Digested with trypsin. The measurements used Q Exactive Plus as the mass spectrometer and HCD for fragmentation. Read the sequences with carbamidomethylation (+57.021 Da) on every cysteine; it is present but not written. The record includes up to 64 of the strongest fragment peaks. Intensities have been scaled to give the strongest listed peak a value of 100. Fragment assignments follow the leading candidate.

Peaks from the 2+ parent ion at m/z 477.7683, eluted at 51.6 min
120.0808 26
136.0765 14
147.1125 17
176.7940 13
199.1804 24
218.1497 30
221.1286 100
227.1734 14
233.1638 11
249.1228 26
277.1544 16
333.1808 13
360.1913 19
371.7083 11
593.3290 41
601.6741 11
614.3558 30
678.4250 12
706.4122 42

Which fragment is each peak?
147.1125: y1+
218.1497: y2+
593.3290: y5+
706.4122: y6+
249.1228: b2+
221.1286: a2+
120.0808: imm(F)

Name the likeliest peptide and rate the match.
TFIFLN[+0.9840]AK
Reliability: 0.98
Lower-ranked matches: none found